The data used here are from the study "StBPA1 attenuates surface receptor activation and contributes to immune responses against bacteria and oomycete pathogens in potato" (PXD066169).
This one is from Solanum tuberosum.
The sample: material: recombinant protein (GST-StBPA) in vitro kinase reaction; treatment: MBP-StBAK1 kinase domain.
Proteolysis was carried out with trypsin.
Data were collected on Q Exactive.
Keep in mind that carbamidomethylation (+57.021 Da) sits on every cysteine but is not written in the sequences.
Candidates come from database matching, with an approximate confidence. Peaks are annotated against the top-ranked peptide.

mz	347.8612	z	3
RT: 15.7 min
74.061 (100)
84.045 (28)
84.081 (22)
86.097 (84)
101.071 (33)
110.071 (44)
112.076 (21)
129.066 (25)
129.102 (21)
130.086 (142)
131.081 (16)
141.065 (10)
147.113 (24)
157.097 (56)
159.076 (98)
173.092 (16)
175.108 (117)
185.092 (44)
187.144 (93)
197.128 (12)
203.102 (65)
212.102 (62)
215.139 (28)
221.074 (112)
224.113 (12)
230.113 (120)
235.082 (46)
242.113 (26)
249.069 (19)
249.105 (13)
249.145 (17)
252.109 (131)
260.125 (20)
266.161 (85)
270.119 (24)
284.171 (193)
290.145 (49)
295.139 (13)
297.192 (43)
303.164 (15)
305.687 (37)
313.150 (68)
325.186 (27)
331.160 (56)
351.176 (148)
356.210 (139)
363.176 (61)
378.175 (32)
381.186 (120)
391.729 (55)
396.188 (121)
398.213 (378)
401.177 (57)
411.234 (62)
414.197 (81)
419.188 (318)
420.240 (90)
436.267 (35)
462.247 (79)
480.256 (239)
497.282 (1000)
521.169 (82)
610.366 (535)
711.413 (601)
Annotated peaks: y1+ = 147.11 | y1++ = 74.06 | y2+ = 284.17 | y3+ = 398.21 | y4+ = 497.28 | y4++ = 249.15 | y5+ = 610.37 | y5++ = 305.69 | y6+ = 711.41 | y6++ = 356.21 | y7++ = 391.73 | y8++ = 420.24 | b2+ = 203.10 | b3+ = 260.13 | b4+ = 331.16 | y1-H2O+ = 129.10 | y1-NH3+ = 130.09 | y2-H2O+ = 266.16 | y3-NH3+ = 381.19 | y4-NH3+ = 480.26 | y8-H2O++ = 411.23 | y9-NH3++ = 462.25 | b2-H2O+ = 185.09 | b3-H2O+ = 242.11 | b4-H2O+ = 313.15 | b5-H2O+ = 414.20 | a2+ = 175.11 | a4+ = 303.16 | internal GA-CO = 101.07 | internal GA = 129.07 | internal TG-CO = 131.08 | internal TG-H2O = 141.07 | internal TG = 159.08 | internal AT = 173.09 | internal TI-CO = 187.14 | internal TI-H2O = 197.13 | internal TGA-H2O = 212.10 | internal TI = 215.14 | internal NH-CO = 224.11 | internal TGA = 230.11 | internal NH = 252.11 | internal VNH = 351.18 | K-NH3 immonium = 84.08 | L/I immonium = 86.10 | H immonium = 110.07
Ranked matches:
#1 TTGATIVNHK | confident, 99%
Matched intensity: 82% | Cleavages seen: 8 of 9 | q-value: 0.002 | Order taken from the database: none